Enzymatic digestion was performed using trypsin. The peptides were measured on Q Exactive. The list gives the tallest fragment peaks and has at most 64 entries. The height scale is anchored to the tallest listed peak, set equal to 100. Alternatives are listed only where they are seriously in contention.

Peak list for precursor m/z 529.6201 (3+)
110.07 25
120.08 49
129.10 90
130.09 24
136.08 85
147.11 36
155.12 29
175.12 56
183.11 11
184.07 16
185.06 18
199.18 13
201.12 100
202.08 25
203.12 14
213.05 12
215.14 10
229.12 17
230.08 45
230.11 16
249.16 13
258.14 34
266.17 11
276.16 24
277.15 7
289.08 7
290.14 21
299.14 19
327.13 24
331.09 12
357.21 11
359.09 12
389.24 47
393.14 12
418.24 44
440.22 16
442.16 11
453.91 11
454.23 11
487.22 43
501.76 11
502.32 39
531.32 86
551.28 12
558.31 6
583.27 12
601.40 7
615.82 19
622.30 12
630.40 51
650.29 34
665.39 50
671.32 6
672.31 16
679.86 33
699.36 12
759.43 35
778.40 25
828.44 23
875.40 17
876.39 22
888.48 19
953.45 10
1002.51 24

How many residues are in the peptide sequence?
Its length is 13 residues.

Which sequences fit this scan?
DIKDLNEEVLKDR [0.99]

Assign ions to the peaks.
175.12  y1
201.12  a2
229.12  b2
266.17  y4^2
290.14  y2
357.21  b3
418.24  y3
454.23  b4-H2O
501.76  y8^2
531.32  y4
558.31  y9^2
615.82  y10^2
630.40  y5
679.86  y11^2
699.36  b6
759.43  y6
888.48  y7
1002.51  y8